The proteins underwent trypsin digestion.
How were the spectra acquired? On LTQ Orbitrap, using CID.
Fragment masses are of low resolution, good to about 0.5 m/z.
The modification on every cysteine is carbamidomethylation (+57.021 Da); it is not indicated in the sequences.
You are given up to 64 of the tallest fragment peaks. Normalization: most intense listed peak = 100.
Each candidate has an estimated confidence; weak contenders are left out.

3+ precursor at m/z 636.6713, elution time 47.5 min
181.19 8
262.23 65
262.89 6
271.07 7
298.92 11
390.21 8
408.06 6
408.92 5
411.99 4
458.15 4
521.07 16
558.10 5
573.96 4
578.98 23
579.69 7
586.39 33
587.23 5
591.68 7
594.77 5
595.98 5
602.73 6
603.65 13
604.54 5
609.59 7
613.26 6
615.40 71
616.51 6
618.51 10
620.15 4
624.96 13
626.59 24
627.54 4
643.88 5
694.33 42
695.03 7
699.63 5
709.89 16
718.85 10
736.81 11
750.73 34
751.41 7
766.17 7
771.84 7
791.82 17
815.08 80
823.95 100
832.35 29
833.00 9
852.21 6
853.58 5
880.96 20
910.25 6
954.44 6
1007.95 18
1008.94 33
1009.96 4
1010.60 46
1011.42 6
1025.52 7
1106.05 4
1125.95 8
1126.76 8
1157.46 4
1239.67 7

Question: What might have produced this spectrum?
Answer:
- M(+15.99)PYITDILAREVLDSR (99%)

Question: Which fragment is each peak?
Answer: 262.23 is y2; 586.39 is y10++; 643.88 is y11++; 694.33 is y12++; 750.73 is y13++; 880.96 is y15++; 408.06 is b3; 709.89 is b12++; 823.95 is b14++; 390.21 is b3-H2O; 815.08 is b14-H2O++; 521.07 is y9-H2O++ or b4; 832.35 is y14++ or b7-H2O